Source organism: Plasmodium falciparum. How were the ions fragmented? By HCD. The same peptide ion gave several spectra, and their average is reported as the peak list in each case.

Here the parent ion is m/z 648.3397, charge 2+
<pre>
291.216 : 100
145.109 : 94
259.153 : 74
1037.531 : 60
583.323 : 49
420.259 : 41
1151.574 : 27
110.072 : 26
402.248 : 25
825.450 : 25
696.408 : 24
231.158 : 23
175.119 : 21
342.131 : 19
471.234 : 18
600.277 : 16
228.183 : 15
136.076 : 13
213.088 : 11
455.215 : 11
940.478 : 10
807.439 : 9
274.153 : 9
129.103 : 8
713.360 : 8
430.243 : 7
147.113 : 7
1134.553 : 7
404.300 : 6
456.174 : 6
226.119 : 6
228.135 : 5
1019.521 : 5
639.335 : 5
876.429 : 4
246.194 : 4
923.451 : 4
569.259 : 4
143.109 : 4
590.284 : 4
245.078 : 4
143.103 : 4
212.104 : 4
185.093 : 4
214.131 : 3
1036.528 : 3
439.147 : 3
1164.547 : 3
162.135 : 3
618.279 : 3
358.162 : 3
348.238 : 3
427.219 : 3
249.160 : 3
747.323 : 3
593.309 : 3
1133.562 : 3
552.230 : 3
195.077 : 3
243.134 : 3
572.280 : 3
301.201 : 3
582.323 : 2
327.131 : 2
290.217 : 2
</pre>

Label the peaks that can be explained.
{"y1 +K[iTRAQ4plex]": 291.216, "y2 +E": 420.259, "y3 +Y": 583.323, "y4 +L": 696.408, "y5 +E": 825.450, "y6 +D": 940.478, "y7 +P": 1037.531, "b1 +[iTRAQ4plex]-N": 259.153, "b3 +PD": 471.234, "b4 +E": 600.277, "b5 +L": 713.360, "b6 +Y": 876.429, "y2-H2O": 402.248, "y5-H2O": 807.439, "y6-NH3": 923.451, "y7-H2O": 1019.521, "a1": 231.158, "a4": 572.280, "precursor-H2O++": 639.335, "PD-CO internal": 185.093, "PD internal": 213.088, "EL internal": 243.134, "DE internal": 245.078, "PDE internal": 342.131, "DEL internal": 358.162, "PDEL internal": 455.215, "PDELY internal": 618.279, "PDELYE internal": 747.323, "immonium Y": 136.076, "tag ion": 145.109}

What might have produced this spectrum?
[iTRAQ4plex]-NPDELYEK[iTRAQ4plex]
Chance of being right: 99%
Not ruled out: none

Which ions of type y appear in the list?
y1, y2, y3, y4, y5, y6 and y7.

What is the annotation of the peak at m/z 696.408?
Peak at m/z 696.408, assigned y4: the last 4 residues (LYEK), charge 1+.